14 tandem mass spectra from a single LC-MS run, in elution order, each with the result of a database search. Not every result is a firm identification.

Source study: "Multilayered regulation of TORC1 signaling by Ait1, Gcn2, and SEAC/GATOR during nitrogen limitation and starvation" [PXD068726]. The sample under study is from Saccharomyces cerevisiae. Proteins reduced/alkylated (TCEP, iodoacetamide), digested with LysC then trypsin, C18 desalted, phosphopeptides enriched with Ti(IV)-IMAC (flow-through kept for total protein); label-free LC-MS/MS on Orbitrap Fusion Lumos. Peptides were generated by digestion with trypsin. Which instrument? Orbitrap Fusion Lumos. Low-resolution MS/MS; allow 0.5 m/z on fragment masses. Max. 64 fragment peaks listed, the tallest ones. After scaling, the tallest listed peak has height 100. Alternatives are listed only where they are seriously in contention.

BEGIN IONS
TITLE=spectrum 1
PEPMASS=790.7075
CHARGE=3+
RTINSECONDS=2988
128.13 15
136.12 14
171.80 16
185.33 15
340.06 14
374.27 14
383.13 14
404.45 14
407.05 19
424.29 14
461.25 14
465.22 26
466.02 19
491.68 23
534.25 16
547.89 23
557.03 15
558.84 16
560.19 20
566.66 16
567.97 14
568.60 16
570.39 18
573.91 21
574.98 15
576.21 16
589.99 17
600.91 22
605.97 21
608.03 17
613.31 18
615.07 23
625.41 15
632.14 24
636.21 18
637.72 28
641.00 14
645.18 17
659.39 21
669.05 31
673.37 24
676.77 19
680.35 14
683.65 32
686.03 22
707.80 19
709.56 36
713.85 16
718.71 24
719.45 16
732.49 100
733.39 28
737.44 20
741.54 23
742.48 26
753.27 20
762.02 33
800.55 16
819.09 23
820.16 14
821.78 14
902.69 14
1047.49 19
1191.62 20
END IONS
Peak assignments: 547.89 [y6+] | 718.71 [b15++] | 732.49 [b24+++] | 709.56 [b15-H2O++] | 683.65 [b22-H2O+++] | 819.09 [y9+ or b17++]
Proposed peptide: KRPTSPSISGS(+79.97)GSGGNSPSSSAGAR with an M+1 precursor
Reliability: unlikely
Next best: KRPTSPSISGSGS(+79.97)GGNSPSSSAGAR with an M+1 precursor (unlikely); KRPTS(+79.97)PSISGSGSGGNSPSSSAGAR with an M+1 precursor (unlikely); KRPTSPSIS(+79.97)GSGSGGNSPSSSAGAR with an M+1 precursor (unlikely)
These differ only in where the modification sits.

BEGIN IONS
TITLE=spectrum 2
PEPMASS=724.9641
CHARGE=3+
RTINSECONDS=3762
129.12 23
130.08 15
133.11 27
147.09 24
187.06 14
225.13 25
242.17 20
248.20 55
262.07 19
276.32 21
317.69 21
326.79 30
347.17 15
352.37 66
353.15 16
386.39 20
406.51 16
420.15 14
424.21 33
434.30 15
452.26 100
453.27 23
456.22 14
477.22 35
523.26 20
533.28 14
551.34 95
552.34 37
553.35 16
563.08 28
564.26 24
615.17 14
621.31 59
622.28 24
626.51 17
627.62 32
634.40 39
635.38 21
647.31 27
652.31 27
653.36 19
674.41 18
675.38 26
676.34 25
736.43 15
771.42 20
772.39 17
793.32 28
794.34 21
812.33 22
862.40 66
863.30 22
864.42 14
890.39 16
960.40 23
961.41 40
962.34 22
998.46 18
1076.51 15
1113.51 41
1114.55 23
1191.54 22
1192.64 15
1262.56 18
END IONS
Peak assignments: 147.09 [y1+] | 248.20 [y2+] | 420.15 [y4+] | 477.22 [y5+] | 564.26 [y6+] | 621.31 [y7+] | 736.43 [y8+] | 793.32 [y9+] | 960.40 [y10+] | 225.13 [b2+] | 452.26 [b5+] | 551.34 [b6+] | 276.32 [b6++] | 652.31 [b7+] | 326.79 [b7++] | 812.33 [b8+] | 998.46 [b10+] | 1113.51 [b11+] | 129.12 [y1-H2O+] | 862.40 [y10-H3PO4+] | 961.41 [y11-H3PO4+] | 1076.51 [y12-H3PO4+] | 1191.54 [y13-H3PO4+] | 1262.56 [y14-H3PO4+] | 434.30 [b5-H2O+] | 533.28 [b6-H2O+] | 634.40 [b7-H2O+] | 424.21 [a5+] | 453.27 [b5+ isotope] | 552.34 [b6+ isotope] | 622.28 [y7+ isotope] | 635.38 [b7-H2O+ isotope] | 863.30 [y10-H3PO4+ isotope] | 962.34 [y11-H3PO4+ isotope] | 1114.55 [b11+ isotope] | 1192.64 [y13-H3PO4+ isotope]
Proposed peptide: HSAGVVTC(+57.02)ADDVS(+79.97)GDGSGGDTK with an M+1 precursor
Reliability: confident
Next best: n/a

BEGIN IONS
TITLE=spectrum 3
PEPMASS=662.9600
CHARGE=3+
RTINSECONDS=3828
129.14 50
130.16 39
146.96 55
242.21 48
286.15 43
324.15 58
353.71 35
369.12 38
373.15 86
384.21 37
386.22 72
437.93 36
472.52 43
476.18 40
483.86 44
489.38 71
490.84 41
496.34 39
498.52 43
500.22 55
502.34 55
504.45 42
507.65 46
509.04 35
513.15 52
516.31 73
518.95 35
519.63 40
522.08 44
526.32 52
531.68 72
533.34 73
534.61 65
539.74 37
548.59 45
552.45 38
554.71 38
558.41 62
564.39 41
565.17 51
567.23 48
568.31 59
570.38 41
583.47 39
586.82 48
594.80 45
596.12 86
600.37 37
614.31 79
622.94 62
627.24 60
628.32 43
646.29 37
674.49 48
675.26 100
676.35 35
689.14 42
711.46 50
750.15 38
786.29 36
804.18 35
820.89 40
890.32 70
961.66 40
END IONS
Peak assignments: 146.96 [y1+] | 373.15 [y3+] | 675.26 [y6+] | 890.32 [y8+] | 531.68 [y10++] | 596.12 [y11++] | 369.12 [b3+] | 513.15 [b9++] | 548.59 [b10++] | 676.35 [y6+ isotope]
Proposed peptide: S(+79.97)NSDLQAQTASQSQSPEK with an M+1 precursor
Reliability: likely
Next best: SNS(+79.97)DLQAQTASQSQSPEK with an M+1 precursor (unlikely)
These differ only in where the modification sits.

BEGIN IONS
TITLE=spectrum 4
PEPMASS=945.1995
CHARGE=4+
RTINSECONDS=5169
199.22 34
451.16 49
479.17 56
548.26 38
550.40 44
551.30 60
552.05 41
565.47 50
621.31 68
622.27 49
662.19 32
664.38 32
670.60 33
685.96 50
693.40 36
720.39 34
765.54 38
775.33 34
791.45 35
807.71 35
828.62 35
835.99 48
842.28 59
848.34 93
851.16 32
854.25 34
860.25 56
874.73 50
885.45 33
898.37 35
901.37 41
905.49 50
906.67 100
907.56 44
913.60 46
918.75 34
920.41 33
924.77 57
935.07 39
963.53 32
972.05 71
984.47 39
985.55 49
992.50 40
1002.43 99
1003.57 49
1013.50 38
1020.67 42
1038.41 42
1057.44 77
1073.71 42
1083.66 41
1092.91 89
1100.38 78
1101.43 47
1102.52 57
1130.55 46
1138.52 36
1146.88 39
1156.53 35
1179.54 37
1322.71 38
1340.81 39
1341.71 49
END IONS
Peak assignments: 621.31 [y6+] | 1100.38 [y10+] | 1341.71 [y12+] | 479.17 [b4+] | 550.40 [b5+] | 664.38 [b6+] | 905.49 [b8+] | 992.50 [b9+] | 565.47 [b10++] | 685.96 [b12++] | 906.67 [b16++] | 972.05 [b17++] | 791.45 [y8-H3PO4+] | 1002.43 [y10-H3PO4+] | 1130.55 [y11-H3PO4+] | 199.22 [a2+] | 920.41 [precursor-H3PO4++++] | 1101.43 [y10+ isotope]
Proposed peptide: ILDHANLQSHLQQQGQMTSAHPLQPNST(+79.97)GGSMNR with an M+1 precursor
Reliability: possible
Next best: ILDHANLQSHLQQQGQMTSAHPLQPNS(+79.97)TGGSMNR with an M+1 precursor (possible); ILDHANLQSHLQQQGQMTSAHPLQPNSTGGS(+79.97)MNR with an M+1 precursor (unlikely); ILDHANLQSHLQQQGQMTSAHPLQPN(+0.98)S(+79.97)TGGSMNR (unlikely)

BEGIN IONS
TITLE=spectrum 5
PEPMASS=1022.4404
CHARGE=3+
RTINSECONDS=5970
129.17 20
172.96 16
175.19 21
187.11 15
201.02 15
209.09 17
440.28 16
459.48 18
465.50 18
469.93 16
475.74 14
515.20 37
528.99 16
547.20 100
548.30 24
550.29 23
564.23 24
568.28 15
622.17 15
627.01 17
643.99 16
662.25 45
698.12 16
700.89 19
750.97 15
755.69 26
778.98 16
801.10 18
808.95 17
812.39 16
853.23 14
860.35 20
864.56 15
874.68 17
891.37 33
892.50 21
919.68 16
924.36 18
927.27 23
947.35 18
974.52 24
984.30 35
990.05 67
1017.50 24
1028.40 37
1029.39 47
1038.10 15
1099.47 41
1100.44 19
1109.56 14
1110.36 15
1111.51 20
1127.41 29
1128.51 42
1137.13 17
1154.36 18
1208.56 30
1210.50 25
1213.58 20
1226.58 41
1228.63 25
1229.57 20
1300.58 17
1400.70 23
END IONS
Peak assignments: 175.19 [y1+] | 547.20 [y5+] | 662.25 [y6+] | 891.37 [y8+] | 1028.40 [y9+] | 1099.47 [y10+] | 1228.63 [y11+] | 1400.70 [y13+] | 700.89 [y13++] | 778.98 [y15++] | 201.02 [b3++] | 568.28 [b4+] | 812.39 [b6+] | 927.27 [b7+] | 1127.41 [b9+] | 564.23 [b9++] | 1226.58 [b10+] | 919.68 [b17++] | 984.30 [b18++] | 1210.50 [y11-H2O+] | 1029.39 [b9-H3PO4+] | 1110.36 [b9-NH3+] | 1128.51 [b10-H3PO4+] | 515.20 [b9-H3PO4++ or y9++] | 550.29 [y10++ or b4-H2O+] | 990.05 [precursor-H3PO4+++] | 548.30 [y5+ isotope] | 892.50 [y8+ isotope] | 1100.44 [y10+ isotope] | 1229.57 [y11+ isotope]
Proposed peptide: ERDS(+79.97)DEDEAVILGGVTAEAHNDN(+0.98)GNNSR
Reliability: possible
Next best: n/a

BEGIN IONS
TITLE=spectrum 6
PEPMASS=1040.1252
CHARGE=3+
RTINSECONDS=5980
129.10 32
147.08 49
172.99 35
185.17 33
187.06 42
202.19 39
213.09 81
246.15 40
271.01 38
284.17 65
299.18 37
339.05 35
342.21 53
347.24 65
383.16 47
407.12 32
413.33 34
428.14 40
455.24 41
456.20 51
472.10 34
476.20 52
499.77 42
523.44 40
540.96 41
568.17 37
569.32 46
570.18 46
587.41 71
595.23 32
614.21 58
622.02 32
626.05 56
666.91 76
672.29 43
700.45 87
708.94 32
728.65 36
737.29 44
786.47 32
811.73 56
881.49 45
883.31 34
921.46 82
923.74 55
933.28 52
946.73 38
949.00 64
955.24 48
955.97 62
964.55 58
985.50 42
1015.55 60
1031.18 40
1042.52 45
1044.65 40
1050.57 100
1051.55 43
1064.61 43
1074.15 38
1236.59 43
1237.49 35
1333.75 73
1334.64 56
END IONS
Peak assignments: 147.08 [y1+] | 246.15 [y2+] | 347.24 [y3+] | 476.20 [y4+] | 921.46 [y8+] | 1050.57 [y9+] | 1236.59 [y11+] | 1333.75 [y12+] | 202.19 [b2+] | 129.10 [y1-H2O+] | 985.50 [b21-H3PO4++] | 1051.55 [y9+ isotope] | 1237.49 [y11+ isotope] | 1334.64 [y12+ isotope]
Proposed peptide: NSSATGSIGSETPDLEGT(+79.97)PGEESTQEETVK with an M+1 precursor
Reliability: likely
Next best: n/a

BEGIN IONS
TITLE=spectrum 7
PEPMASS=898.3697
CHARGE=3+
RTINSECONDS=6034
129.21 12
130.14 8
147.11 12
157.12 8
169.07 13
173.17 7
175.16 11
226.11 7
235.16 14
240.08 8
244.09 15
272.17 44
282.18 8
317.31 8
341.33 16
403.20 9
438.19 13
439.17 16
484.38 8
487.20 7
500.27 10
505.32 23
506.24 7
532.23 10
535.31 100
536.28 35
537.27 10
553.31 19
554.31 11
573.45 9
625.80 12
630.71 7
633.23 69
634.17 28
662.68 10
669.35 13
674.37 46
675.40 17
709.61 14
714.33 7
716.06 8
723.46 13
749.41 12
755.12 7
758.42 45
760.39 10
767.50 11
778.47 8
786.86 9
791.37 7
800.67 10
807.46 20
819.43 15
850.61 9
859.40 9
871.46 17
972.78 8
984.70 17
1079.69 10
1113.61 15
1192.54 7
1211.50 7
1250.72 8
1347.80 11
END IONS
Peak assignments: 272.17 [y2+] | 439.17 [y3+] | 633.23 [y5+] | 317.31 [y5++] | 807.46 [b15++] | 341.33 [y3-H3PO4+] | 438.19 [y4-H3PO4+] | 535.31 [y5-H3PO4+] | 760.39 [y13-H2O++] | 244.09 [b3-H2O+] | 674.37 [b13-H2O++] | 758.42 [b15-H3PO4++] | 147.11 [a2+] | 157.12 [y1-H2O+ or b2-H2O+] | 175.16 [y1+ or b2+] | 859.40 [b17-H3PO4++ or y7-H2O+] | 634.17 [y5+ isotope]
Proposed peptide: SSSSTSLNSHS(+79.97)PLM(+15.99)TAMEDPPS(+79.97)PR with an M+1 precursor
Reliability: unlikely
Next best: S(+79.97)SSSTSLNSHSPLM(+15.99)TAMEDPPS(+79.97)PR with an M+1 precursor (unlikely); SS(+79.97)SSTSLNSHSPLM(+15.99)TAMEDPPS(+79.97)PR with an M+1 precursor (unlikely); SSSSTSLNS(+79.97)HSPLM(+15.99)TAMEDPPS(+79.97)PR with an M+1 precursor (unlikely)
These differ only in where the modification sits.

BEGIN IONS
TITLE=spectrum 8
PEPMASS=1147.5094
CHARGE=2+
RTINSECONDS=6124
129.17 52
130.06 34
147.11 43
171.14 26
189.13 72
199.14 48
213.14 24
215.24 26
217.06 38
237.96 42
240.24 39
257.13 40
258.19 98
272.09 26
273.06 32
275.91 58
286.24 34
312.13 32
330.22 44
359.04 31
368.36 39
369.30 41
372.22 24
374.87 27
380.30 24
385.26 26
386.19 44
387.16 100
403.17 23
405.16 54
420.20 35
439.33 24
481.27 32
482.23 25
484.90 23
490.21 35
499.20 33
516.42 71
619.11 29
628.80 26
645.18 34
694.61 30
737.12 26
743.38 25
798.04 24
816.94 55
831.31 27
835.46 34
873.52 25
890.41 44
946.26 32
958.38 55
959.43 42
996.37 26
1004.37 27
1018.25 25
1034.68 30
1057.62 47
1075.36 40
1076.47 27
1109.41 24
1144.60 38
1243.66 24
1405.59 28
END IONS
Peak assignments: 147.11 [y1+] | 403.17 [y3+] | 516.42 [y4+] | 189.13 [b2+] | 405.16 [b4+] | 257.13 [y2-H2O+] | 385.26 [y3-H2O+] | 958.38 [y8-H3PO4+] | 1144.60 [y10-H3PO4+] | 1405.59 [y12-H3PO4+] | 743.38 [y12-H2O++] | 171.14 [b2-H2O+] | 387.16 [b4-H2O+] | 490.21 [a5+] | 258.19 [b3-H2O+ or y2-NH3+] | 959.43 [y8-H3PO4+ isotope]
Proposed peptide: TSSEISANFNSVS(+79.97)DEELQQK with an M+1 precursor
Reliability: probable
Next best: TSSEISANFNS(+79.97)VSDEELQQK with an M+1 precursor (unlikely)
These differ only in where the modification sits.

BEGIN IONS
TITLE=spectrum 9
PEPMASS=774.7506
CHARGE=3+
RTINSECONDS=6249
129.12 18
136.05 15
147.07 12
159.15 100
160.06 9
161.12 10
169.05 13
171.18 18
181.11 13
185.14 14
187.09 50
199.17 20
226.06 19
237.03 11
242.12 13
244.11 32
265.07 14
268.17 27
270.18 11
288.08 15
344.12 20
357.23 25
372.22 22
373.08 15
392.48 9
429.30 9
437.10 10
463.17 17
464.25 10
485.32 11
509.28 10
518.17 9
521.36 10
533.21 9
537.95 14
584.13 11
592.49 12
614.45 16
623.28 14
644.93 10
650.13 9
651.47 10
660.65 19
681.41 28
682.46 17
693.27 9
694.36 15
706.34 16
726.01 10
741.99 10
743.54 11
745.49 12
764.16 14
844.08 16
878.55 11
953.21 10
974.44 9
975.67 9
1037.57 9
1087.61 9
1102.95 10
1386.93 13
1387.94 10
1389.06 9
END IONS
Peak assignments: 147.07 [y1+] | 244.11 [y2+] | 372.22 [y3+] | 485.32 [y4+] | 681.41 [y6+] | 644.93 [y11++] | 694.36 [y12++] | 974.44 [y17++] | 187.09 [b2+] | 288.08 [b3+] | 878.55 [y8-H3PO4+] | 169.05 [b2-H2O+] | 270.18 [b3-H2O+] | 357.23 [b4-H2O+] | 159.15 [a2+] | 741.99 [precursor-H3PO4+++] | 136.05 [Y immonium]
Proposed peptide: SVTSPTYTPVALQNT(+79.97)PVLKPK with an M+1 precursor
Reliability: probable
Next best: n/a

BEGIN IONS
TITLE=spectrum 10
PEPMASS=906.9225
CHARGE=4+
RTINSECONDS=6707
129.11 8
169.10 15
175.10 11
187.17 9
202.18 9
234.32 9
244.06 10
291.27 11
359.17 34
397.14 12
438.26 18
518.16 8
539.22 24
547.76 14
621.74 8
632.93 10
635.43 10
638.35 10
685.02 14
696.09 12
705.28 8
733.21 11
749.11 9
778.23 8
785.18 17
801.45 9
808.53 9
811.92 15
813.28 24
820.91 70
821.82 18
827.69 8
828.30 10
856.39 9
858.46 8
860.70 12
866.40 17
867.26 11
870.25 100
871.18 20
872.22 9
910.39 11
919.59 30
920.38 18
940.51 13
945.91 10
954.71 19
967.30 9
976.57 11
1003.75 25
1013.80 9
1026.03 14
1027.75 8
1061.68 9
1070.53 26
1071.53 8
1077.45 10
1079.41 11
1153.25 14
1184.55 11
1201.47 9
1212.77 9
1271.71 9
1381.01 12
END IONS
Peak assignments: 291.27 [y3+] | 438.26 [y4+] | 539.22 [y5+] | 638.35 [y6+] | 866.40 [y8+] | 1070.53 [y10+] | 1184.55 [y11+] | 1271.71 [y12+] | 244.06 [b2+] | 359.17 [b3+] | 919.59 [b17++] | 1003.75 [b19++] | 1077.45 [b20++] | 820.91 [b16-H3PO4++] | 954.71 [b19-H3PO4++] | 129.11 [a1+ or y1-H2O+] | 870.25 [b16++ or b17-H3PO4++] | 910.39 [b9-H3PO4+ or b17-H2O++] | 867.26 [y8+ isotope]
Proposed peptide: RSN(+0.98)GQSLS(+79.97)PVRSDSADVPAFSNSNGFNNVTFGSK
Reliability: probable
Next best: n/a

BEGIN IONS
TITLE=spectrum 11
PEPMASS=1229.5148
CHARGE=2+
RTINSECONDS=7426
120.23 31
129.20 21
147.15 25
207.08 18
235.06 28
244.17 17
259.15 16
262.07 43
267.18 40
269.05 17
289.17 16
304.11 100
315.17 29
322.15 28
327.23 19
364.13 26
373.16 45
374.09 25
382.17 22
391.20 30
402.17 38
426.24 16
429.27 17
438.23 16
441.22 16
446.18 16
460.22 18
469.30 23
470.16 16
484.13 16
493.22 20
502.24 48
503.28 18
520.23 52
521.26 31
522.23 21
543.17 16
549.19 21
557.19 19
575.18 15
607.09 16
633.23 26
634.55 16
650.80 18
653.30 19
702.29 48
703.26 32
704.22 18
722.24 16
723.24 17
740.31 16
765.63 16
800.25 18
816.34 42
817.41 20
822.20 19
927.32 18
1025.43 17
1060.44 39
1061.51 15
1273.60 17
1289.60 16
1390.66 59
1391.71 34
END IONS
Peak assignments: 147.15 [y1+] | 262.07 [y2+] | 391.20 [y3+] | 520.23 [y4+] | 633.23 [y5+] | 800.25 [y6+] | 1273.60 [y10+] | 322.15 [b3+] | 469.30 [b4+] | 129.20 [y1-H2O+] | 244.17 [y2-H2O+] | 373.16 [y3-H2O+] | 502.24 [y4-H2O+] | 702.29 [y6-H3PO4+] | 816.34 [y7-H3PO4+] | 1025.43 [y8-H2O+] | 1060.44 [y9-H3PO4+] | 1289.60 [y11-H3PO4+] | 1390.66 [y12-H3PO4+] | 304.11 [b3-H2O+] | 740.31 [b7-NH3+] | 441.22 [a4+] | 120.23 [F immonium] | 503.28 [y4-H2O+ isotope] | 817.41 [y7-H3PO4+ isotope] | 1061.51 [y9-H3PO4+ isotope] | 1391.71 [y12-H3PO4+ isotope]
Proposed peptide: SSFFSSNIVTNDDENS(+79.97)IEEDK with an M+1 precursor
Reliability: possible
Next best: SSFFSSNLVTNDDENS(+79.97)IEEDK with an M+1 precursor (possible)
These differ only by I and L, which have the same mass.

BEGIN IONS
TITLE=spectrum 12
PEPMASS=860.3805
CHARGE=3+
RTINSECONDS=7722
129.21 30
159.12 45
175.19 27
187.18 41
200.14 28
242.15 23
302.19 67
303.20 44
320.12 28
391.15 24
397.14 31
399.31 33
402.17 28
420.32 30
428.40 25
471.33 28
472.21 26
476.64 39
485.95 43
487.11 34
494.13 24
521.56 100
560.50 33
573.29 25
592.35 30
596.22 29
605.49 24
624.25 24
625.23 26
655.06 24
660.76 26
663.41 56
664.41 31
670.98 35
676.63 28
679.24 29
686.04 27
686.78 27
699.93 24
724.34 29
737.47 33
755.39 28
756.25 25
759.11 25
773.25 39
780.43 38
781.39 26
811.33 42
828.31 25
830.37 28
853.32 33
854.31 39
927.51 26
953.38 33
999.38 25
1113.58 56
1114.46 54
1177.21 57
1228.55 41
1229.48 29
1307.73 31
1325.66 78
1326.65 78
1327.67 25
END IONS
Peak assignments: 175.19 [y1+] | 592.35 [y5+] | 679.24 [y6+] | 780.43 [y7+] | 927.51 [y8+] | 1113.58 [y10+] | 1228.55 [y11+] | 1325.66 [y12+] | 663.41 [y12++] | 676.63 [b14++] | 573.29 [b6-H3PO4+] | 1229.48 [y11+ isotope] | 1326.65 [y12+ isotope]
Proposed peptide: S(+79.97)VSMADLSVAAAAPN(+0.98)GEFTSTSNDR
Reliability: probable
Next best: n/a

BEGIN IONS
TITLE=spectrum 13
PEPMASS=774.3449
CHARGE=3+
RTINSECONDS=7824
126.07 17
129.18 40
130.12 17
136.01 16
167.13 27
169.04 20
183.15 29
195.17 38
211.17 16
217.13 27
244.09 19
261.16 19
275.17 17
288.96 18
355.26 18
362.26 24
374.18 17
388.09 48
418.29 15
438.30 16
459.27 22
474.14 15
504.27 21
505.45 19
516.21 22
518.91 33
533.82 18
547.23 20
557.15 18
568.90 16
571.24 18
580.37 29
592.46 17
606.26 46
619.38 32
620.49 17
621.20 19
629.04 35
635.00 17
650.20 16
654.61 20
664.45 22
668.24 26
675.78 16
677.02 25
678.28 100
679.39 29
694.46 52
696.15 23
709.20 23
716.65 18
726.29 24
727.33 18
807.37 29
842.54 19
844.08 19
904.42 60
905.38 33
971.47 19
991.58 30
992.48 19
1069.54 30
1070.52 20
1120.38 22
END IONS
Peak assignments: 418.29 [y3+] | 547.23 [y4+] | 694.46 [y5+] | 807.37 [y6+] | 904.42 [y7+] | 991.58 [y8+] | 1120.38 [y9+] | 696.15 [b6+] | 1069.54 [b9+] | 709.20 [b12++] | 678.28 [b6-H2O+] | 842.54 [b8-H3PO4+] | 971.47 [b9-H3PO4+] | 129.18 [a1+] | 679.39 [b6-H2O+ isotope] | 905.38 [y7+ isotope] | 992.48 [y8+ isotope] | 1070.52 [b9+ isotope]
Proposed peptide: RGSDLS(+79.97)PFEMESPLFEENR with an M+1 precursor
Reliability: likely
Next best: RGS(+79.97)DLSPFEMESPLFEENR with an M+1 precursor (unlikely)
These differ only in where the modification sits.

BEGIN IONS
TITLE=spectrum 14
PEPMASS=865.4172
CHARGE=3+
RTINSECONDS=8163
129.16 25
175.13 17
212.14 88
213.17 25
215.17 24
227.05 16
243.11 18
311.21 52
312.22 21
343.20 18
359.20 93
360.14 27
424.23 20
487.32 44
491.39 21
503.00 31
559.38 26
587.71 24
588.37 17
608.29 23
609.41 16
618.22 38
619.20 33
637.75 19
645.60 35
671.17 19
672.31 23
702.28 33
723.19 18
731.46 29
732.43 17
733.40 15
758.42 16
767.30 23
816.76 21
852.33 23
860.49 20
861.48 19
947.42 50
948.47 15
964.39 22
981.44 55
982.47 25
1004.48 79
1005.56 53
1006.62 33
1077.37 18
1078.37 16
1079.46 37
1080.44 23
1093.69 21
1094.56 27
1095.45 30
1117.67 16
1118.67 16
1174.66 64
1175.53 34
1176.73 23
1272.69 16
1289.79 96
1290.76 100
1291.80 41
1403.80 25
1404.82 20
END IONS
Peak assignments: 175.13 [y1+] | 359.20 [y3+] | 487.32 [y4+] | 618.22 [y5+] | 731.46 [y6+] | 860.49 [y7+] | 947.42 [y8+] | 1004.48 [y9+] | 503.00 [y9++] | 1117.67 [y10+] | 559.38 [y10++] | 1174.66 [y11+] | 587.71 [y11++] | 1289.79 [y12+] | 645.60 [y12++] | 758.42 [y14++] | 212.14 [b2+] | 311.21 [b3+] | 424.23 [b4+] | 1079.46 [b9+] | 1118.67 [b20++] | 1272.69 [y12-NH3+] | 1093.69 [y20-H3PO4++] | 608.29 [b6-H3PO4+] | 852.33 [b8-H3PO4+] | 981.44 [b9-H3PO4+] | 1094.56 [b10-H3PO4+] | 702.28 [y13++ or b12-H2O++] | 360.14 [y3+ isotope] | 732.43 [y6+ isotope] | 948.47 [y8+ isotope] | 982.47 [b9-H3PO4+ isotope] | 1005.56 [y9+ isotope] | 1080.44 [b9+ isotope] | 1175.53 [y11+ isotope]
Proposed peptide: PNVLS(+79.97)DDEELLN(+0.98)GLGSEIMKPSR
Reliability: probable
Next best: n/a